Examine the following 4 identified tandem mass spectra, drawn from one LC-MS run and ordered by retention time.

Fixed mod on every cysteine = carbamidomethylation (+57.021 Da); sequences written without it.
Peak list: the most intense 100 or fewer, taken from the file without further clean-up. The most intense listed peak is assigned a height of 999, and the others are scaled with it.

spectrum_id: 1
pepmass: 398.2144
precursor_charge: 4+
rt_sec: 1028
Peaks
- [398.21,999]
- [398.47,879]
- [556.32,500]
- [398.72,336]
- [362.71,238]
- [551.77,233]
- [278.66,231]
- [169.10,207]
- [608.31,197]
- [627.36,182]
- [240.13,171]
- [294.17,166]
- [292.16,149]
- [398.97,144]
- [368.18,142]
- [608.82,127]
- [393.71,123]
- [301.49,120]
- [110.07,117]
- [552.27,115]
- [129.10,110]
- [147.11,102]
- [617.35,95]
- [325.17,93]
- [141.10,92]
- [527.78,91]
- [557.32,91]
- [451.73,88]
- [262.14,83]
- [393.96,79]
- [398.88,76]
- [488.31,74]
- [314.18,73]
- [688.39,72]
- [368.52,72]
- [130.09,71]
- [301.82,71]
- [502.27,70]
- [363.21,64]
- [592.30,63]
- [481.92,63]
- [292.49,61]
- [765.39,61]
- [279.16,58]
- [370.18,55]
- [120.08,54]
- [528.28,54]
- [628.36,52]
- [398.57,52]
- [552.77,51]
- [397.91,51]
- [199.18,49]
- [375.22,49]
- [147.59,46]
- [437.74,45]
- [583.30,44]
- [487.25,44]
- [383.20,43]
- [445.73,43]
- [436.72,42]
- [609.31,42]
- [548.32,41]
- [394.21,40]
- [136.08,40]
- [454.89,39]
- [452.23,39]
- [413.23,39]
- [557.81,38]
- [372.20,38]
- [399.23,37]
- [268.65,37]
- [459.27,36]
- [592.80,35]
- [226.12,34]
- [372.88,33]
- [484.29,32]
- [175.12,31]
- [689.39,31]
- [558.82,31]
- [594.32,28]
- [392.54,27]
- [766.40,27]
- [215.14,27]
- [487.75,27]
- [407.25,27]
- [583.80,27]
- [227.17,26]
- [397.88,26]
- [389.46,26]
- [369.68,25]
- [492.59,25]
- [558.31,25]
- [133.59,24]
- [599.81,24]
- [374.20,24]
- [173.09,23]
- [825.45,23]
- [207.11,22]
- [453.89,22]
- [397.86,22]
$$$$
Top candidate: RHLETQHAELIDK - 99%
Chemical formula: C68H112N22O22
Bond coverage: 10 of 12
Peak annotations:
| m/z | ion |
|---|---|
| 398.21 | precursor++++ |
| 398.47 | precursor++++ isotope |
| 398.72 | precursor++++ 2nd isotope |
| 551.77 | b9++ |
| 608.31 | b10++ |
| 294.17 | b2 |
| 398.97 | precursor++++ 3rd isotope |
| 368.18 | b9+++ |
| 608.82 | b10++ isotope |
| 393.71 | precursor-H2O++++ |
| 301.49 | b7+++ |
| 110.07 | Imm-H |
| 552.27 | b9++ isotope |
| 129.10 | y1-H2O |
| 147.11 | y1 |
| 617.35 | y5 |
| 325.17 | b8+++ |
| 527.78 | y9++ |
| 451.73 | b7++ |
| 262.14 | y2 |
| 393.96 | precursor-H2O++++ isotope |
| 488.31 | y4 |
| 688.39 | y6 |
| 368.52 | b9+++ isotope |
| 130.09 | y1-NH3 |
| 301.82 | b7+++ isotope |
| 592.30 | y10++ |
| 481.92 | b12+++ |
| 765.39 | b6 |
| 528.28 | y9++ isotope |
| 552.77 | b9++ 2nd isotope |
| 199.18 | int LI-CO |
| 375.22 | y3 |
| 147.59 | b2++ |
| 583.30 | y10-H2O++ |
| 487.25 | b8++ |
| 383.20 | b6++ |
| 609.31 | b10++ 2nd isotope |
| 394.21 | precursor-H2O++++ 2nd isotope |
| 452.23 | b7++ isotope |
| 413.23 | y7++ |
| 268.65 | b4++ |
| 592.80 | y10++ isotope |
| 689.39 | y6 isotope |
| 766.40 | b6 isotope |
| 487.75 | b8++ isotope |
| 407.25 | b3 |
| 583.80 | y10-H2O++ isotope |
| 227.17 | int LI |
| 374.20 | b6-H2O++ |
| 825.45 | y7 |

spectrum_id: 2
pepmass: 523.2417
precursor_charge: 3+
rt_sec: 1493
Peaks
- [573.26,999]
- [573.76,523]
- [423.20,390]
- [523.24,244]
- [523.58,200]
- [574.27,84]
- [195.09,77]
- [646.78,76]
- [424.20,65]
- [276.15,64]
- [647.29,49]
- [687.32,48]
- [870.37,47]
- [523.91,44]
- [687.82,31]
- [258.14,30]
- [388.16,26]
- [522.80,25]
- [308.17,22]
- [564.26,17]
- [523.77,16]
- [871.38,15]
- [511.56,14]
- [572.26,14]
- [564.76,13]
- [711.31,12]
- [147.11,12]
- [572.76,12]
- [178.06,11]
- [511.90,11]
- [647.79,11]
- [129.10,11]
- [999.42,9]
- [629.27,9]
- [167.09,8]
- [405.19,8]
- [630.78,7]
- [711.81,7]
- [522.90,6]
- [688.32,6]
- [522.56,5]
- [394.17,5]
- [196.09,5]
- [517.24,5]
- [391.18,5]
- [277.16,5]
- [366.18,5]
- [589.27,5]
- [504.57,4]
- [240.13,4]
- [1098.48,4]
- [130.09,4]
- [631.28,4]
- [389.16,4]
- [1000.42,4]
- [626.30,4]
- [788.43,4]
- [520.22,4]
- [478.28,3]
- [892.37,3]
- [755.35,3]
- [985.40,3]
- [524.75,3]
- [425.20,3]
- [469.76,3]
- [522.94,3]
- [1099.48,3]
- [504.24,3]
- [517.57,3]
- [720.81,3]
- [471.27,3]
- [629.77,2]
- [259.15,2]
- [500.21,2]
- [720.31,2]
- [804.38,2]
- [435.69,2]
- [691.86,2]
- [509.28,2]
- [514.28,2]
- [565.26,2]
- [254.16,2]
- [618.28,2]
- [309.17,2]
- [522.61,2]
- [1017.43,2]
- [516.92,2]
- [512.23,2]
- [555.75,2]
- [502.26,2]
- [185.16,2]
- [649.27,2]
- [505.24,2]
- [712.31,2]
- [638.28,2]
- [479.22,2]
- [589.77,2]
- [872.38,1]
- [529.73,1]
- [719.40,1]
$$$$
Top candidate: GHLDPRGWEEDEK - 90%
Chemical formula: C67H98N20O24
Bond coverage: 10 of 12
Peak annotations:
| m/z | ion |
|---|---|
| 573.26 | y9++ |
| 573.76 | y9++ isotope |
| 423.20 | b4 |
| 523.24 | precursor+++ |
| 523.58 | precursor+++ isotope |
| 574.27 | y9++ 2nd isotope |
| 195.09 | b2 |
| 646.78 | b11++ |
| 424.20 | b4 isotope |
| 276.15 | y2 |
| 647.29 | b11++ isotope |
| 687.32 | y11++ |
| 523.91 | precursor+++ 2nd isotope |
| 687.82 | y11++ isotope |
| 258.14 | y2-H2O |
| 308.17 | b3 |
| 564.26 | y9-H2O++ |
| 564.76 | y9-H2O++ isotope |
| 711.31 | b12++ |
| 147.11 | y1 |
| 647.79 | b11++ 2nd isotope |
| 129.10 | y1-H2O |
| 167.09 | a2 |
| 405.19 | b4-H2O |
| 630.78 | y10++ |
| 711.81 | b12++ isotope |
| 688.32 | y11++ 2nd isotope |
| 196.09 | b2 isotope |
| 517.24 | precursor-H2O+++ |
| 391.18 | y3 |
| 277.16 | y2 isotope |
| 366.18 | int HLD |
| 589.27 | b10++ |
| 504.57 | y12+++ isotope |
| 130.09 | y1-NH3 |
| 631.28 | y10++ isotope |
| 626.30 | int PRGWE |
| 520.22 | y4 |
| 892.37 | y7 |
| 755.35 | int PRGWEE |
| 425.20 | b4 2nd isotope |
| 504.24 | y12+++ |
| 517.57 | precursor-H2O+++ isotope |
| 259.15 | y2-H2O isotope |
| 565.26 | y9-H2O++ 2nd isotope |
| 254.16 | int PR |
| 309.17 | b3 isotope |
| 649.27 | y5 |
| 712.31 | b12++ 2nd isotope |
| 589.77 | b10++ isotope |

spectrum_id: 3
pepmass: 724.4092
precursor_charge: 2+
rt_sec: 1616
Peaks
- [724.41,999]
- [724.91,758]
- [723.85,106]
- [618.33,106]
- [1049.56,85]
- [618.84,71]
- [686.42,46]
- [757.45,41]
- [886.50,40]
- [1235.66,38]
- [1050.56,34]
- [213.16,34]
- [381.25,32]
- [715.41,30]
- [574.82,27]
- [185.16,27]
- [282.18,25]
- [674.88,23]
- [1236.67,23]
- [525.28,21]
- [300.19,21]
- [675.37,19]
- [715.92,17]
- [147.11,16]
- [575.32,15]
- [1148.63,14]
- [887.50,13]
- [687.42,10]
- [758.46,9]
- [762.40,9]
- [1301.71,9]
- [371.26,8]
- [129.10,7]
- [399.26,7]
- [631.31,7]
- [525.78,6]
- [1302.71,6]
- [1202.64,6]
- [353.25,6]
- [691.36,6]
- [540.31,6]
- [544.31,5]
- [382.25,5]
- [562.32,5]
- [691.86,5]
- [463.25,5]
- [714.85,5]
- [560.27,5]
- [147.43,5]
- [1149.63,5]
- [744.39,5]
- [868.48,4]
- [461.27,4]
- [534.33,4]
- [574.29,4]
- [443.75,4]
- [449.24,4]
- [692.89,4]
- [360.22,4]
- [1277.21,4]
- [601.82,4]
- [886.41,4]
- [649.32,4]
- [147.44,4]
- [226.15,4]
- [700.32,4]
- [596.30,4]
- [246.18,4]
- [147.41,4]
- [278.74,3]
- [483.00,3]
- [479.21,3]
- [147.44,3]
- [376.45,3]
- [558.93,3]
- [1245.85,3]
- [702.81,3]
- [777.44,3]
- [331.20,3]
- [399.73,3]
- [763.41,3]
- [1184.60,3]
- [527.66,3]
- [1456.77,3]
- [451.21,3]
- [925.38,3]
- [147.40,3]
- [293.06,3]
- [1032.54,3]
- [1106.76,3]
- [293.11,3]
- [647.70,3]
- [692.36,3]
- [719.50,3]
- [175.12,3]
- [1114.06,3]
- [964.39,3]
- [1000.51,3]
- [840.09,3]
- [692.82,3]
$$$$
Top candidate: VLSVYEAPKTNVK - 99%
Chemical formula: C66H110N16O20
Bond coverage: 11 of 12
Peak annotations:
| m/z | ion |
|---|---|
| 724.41 | precursor++ |
| 724.91 | precursor++ isotope |
| 618.33 | y11++ |
| 1049.56 | y9 |
| 618.84 | y11++ isotope |
| 686.42 | y6 |
| 757.45 | y7 |
| 886.50 | y8 |
| 1235.66 | y11 |
| 1050.56 | y9 isotope |
| 213.16 | b2 |
| 381.25 | b4-H2O |
| 715.41 | precursor-H2O++ |
| 574.82 | y10++ |
| 185.16 | a2 |
| 282.18 | b3-H2O |
| 674.88 | y12++ |
| 1236.67 | y11 isotope |
| 525.28 | y9++ |
| 300.19 | b3 |
| 675.37 | y12++ isotope |
| 147.11 | y1 |
| 575.32 | y10++ isotope |
| 1148.63 | y10 |
| 887.50 | y8 isotope |
| 687.42 | y6 isotope |
| 758.46 | y7 isotope |
| 762.40 | b7 |
| 1301.71 | b12 |
| 371.26 | a4 |
| 129.10 | y1-H2O |
| 399.26 | b4 |
| 525.78 | y9++ isotope |
| 1302.71 | b12 isotope |
| 1202.64 | b11 |
| 691.36 | b6 |
| 540.31 | int PKTNV |
| 544.31 | b5-H2O |
| 382.25 | b4-H2O isotope |
| 562.32 | b5 |
| 463.25 | int LSVY |
| 1149.63 | y10 isotope |
| 744.39 | b7-H2O |
| 868.48 | y8-H2O |
| 461.27 | y4 |
| 534.33 | a5 |
| 443.75 | y8++ |
| 360.22 | y3 |
| 601.82 | b11++ |
| 226.15 | int PK |
| 246.18 | y2 |
| 479.21 | int SVYE |
| 763.41 | b7 isotope |
| 1032.54 | y9-NH3 |
| 293.11 | int YE |
| 692.36 | b6 isotope |

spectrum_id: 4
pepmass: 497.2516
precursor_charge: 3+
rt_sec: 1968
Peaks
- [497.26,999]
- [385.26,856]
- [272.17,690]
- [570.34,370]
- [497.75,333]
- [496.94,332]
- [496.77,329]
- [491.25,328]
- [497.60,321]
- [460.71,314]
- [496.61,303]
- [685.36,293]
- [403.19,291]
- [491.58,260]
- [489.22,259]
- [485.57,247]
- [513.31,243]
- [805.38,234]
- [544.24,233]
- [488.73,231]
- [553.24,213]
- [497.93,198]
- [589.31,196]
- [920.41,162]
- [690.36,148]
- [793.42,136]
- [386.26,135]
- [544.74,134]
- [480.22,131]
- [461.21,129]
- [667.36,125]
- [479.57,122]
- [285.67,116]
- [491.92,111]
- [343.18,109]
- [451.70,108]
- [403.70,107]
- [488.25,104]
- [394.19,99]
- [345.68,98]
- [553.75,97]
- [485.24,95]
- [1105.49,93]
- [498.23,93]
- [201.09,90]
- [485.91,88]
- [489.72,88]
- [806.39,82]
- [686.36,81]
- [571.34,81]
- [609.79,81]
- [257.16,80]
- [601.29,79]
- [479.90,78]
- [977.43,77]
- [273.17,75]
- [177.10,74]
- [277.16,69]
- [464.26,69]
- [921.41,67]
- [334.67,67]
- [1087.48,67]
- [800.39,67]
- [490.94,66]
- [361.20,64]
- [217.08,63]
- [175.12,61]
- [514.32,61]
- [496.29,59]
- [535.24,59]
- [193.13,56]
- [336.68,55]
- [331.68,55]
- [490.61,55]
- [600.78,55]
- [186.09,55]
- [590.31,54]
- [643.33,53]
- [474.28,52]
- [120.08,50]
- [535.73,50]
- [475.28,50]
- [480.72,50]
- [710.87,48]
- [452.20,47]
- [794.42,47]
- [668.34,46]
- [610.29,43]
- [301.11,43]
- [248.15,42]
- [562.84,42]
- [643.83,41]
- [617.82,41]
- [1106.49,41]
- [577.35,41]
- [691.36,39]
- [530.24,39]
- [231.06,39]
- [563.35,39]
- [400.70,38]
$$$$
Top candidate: GFRLDTDDGQLPR - 99%
Chemical formula: C63H100N20O22
Bond coverage: 11 of 12
Peak annotations:
| m/z | ion |
|---|---|
| 385.26 | y3 |
| 272.17 | y2 |
| 570.34 | y5 |
| 491.25 | precursor-H2O+++ |
| 460.71 | b8++ |
| 685.36 | y6 |
| 403.19 | b7++ |
| 491.58 | precursor-H2O+++ isotope |
| 489.22 | b9++ |
| 513.31 | y4 |
| 805.38 | b7 |
| 544.24 | b10-H2O++ |
| 589.31 | b5 |
| 920.41 | b8 |
| 690.36 | b6 |
| 386.26 | y3 isotope |
| 544.74 | b10-H2O++ isotope |
| 480.22 | b9-H2O++ |
| 461.21 | b8++ isotope |
| 667.36 | y6-H2O |
| 285.67 | y5++ |
| 491.92 | precursor-H2O+++ 2nd isotope |
| 343.18 | y6++ |
| 451.70 | b8-H2O++ |
| 403.70 | b7++ isotope |
| 394.19 | b7-H2O++ |
| 345.68 | b6++ |
| 1105.49 | b10 |
| 489.72 | b9++ isotope |
| 806.39 | b7 isotope |
| 686.36 | y6 isotope |
| 571.34 | y5 isotope |
| 609.79 | b11++ |
| 257.16 | y4++ |
| 601.29 | b11-H2O++ isotope |
| 977.43 | b9 |
| 273.17 | y2 isotope |
| 177.10 | a2 |
| 277.16 | y5-NH3++ |
| 921.41 | b8 isotope |
| 334.67 | y6-NH3++ |
| 1087.48 | b10-H2O |
| 800.39 | y7 |
| 361.20 | b3 |
| 217.08 | int DT |
| 175.12 | y1 |
| 514.32 | y4 isotope |
| 193.13 | y3++ |
| 336.68 | b6-H2O++ |
| 600.78 | b11-H2O++ |
| 186.09 | int GQ |
| 590.31 | b5 isotope |
| 643.33 | y11++ |
| 474.28 | b4 |
| 120.08 | Imm-F |
| 480.72 | b9-H2O++ isotope |
| 452.20 | b8-H2O++ isotope |
| 668.34 | y6-NH3 |
| 610.29 | b11++ isotope |
| 301.11 | int DGQ |
| 643.83 | y11++ isotope |
| 1106.49 | b10 isotope |
| 691.36 | b6 isotope |
| 231.06 | int DD |
| 400.70 | y7++ |

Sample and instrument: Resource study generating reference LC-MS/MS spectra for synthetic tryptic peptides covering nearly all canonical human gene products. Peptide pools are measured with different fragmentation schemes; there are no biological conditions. Sample conditions: run type: standard. Fragmentation method: HCD. These are synthetic peptides, not a digest.